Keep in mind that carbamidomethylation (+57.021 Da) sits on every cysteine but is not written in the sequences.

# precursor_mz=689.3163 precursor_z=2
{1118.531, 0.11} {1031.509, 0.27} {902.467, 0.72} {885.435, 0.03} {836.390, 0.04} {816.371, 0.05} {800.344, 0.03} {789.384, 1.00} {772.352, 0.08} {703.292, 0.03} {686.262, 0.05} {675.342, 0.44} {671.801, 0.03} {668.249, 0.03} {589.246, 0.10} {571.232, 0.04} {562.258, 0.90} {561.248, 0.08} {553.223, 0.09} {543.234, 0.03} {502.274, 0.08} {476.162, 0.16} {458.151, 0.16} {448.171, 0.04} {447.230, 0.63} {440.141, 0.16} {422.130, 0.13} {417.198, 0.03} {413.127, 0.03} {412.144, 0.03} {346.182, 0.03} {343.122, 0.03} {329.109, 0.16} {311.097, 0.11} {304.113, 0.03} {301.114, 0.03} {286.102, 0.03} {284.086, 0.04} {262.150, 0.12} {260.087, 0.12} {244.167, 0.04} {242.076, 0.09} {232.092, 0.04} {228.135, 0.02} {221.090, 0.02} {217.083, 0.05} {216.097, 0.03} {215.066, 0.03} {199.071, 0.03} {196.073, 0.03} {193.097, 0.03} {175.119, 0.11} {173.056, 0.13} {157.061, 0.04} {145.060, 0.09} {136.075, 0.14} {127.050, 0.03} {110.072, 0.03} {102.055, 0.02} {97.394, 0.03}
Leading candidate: N(+0.98)GSSELNIDGQSR [high]
PTMs: deamidation on N1; Molecular formula: C53H88N18O25; Mass error: +0.9 ppm; Explained intensity: 80%; Bonds covered: 10 of 12; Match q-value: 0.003; Protein match: Glycine--tRNA ligase (NEZAVI_LOCUS5821, A0A9P0H530); Neutral mass: 1376.618 Da; Residues whose order the peaks leave open: N1-G2, G10-Q11
Matched peaks:
{1118.531, 0.11}[unassigned] {1031.509, 0.27}[y9+] {902.467, 0.72}[y8+] {885.435, 0.03}[y8-NH3+] {836.390, 0.04}[unassigned] {816.371, 0.05}[b8+] {800.344, 0.03}[unassigned] {789.384, 1.00}[y7+] {772.352, 0.08}[y7-NH3+] {703.292, 0.03}[b7+] {686.262, 0.05}[b7-NH3+] {675.342, 0.44}[y6+] {671.801, 0.03}[unassigned] {668.249, 0.03}[unassigned] {589.246, 0.10}[b6+] {571.232, 0.04}[b6-H2O+] {562.258, 0.90}[y5+] {561.248, 0.08}[a6+] {553.223, 0.09}[unassigned] {543.234, 0.03}[unassigned] {502.274, 0.08}[unassigned] {476.162, 0.16}[b5+] {458.151, 0.16}[b5-H2O+] {448.171, 0.04}[unassigned] {447.230, 0.63}[y4+] {440.141, 0.16}[unassigned] {422.130, 0.13}[unassigned] {417.198, 0.03}[internal SSEL] {413.127, 0.03}[unassigned] {412.144, 0.03}[unassigned] {346.182, 0.03}[unassigned] {343.122, 0.03}[unassigned] {329.109, 0.16}[b4-H2O+] {311.097, 0.11}[unassigned] {304.113, 0.03}[internal SSE] {301.114, 0.03}[internal DGQ] {286.102, 0.03}[internal SSE-H2O] {284.086, 0.04}[unassigned] {262.150, 0.12}[y2+] {260.087, 0.12}[b3+] {244.167, 0.04}[unassigned] {242.076, 0.09}[b3-H2O+] {232.092, 0.04}[a3+] {228.135, 0.02}[internal LN] {221.090, 0.02}[unassigned] {217.083, 0.05}[internal SE] {216.097, 0.03}[internal QS] {215.066, 0.03}[unassigned] {199.071, 0.03}[internal SE-H2O] {196.073, 0.03}[unassigned] {193.097, 0.03}[unassigned] {175.119, 0.11}[y1+] {173.056, 0.13}[b2+] {157.061, 0.04}[unassigned] {145.060, 0.09}[a2+] {136.075, 0.14}[unassigned] {127.050, 0.03}[unassigned] {110.072, 0.03}[unassigned] {102.055, 0.02}[E immonium] {97.394, 0.03}[unassigned]

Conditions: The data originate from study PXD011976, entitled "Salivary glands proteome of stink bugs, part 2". Source species: Nezara viridula. Experimental condition: material: salivary glands; sex and stage: mature female; extract: soluble protein extract, trypsin digest. Digested with trypsin. MS instrument: Q Exactive Plus.